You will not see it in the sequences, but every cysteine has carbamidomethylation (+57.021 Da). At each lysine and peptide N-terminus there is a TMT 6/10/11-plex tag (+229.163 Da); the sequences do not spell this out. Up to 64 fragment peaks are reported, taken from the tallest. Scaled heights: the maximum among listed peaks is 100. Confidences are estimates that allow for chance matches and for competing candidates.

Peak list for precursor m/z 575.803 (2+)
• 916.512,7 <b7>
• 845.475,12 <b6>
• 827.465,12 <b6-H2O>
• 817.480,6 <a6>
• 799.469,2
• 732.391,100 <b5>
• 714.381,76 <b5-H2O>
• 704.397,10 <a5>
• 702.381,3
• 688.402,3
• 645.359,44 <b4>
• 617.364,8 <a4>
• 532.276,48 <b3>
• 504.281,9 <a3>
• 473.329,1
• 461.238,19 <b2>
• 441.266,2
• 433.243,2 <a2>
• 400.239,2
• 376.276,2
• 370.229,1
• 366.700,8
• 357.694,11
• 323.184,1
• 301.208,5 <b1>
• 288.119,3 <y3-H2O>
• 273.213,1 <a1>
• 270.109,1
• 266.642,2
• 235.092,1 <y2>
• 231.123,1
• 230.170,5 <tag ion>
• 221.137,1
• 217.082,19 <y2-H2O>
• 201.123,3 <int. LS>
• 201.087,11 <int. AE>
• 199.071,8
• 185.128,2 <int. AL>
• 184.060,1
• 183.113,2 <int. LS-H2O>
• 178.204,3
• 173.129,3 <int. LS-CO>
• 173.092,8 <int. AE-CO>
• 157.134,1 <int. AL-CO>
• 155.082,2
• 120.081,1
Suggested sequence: ACALSIAES, firm
Modifications: only the fixed ones | Calculated mass: 1149.5903 Da | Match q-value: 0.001 | Species: Mus musculus | Residues the ladder does not order: E8-S9

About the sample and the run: Material from Mus musculus was analysed. The sample: run type: fraction series; material: liver; genotype: Hlcs floxed; time: 24 h fasted; tmt mix: eGFP-injected control and iCre-injected Hlcs liver knockout; fraction: 15. Enzymatic digestion was performed using trypsin. Instrument: Orbitrap Fusion Lumos (fragmentation by HCD).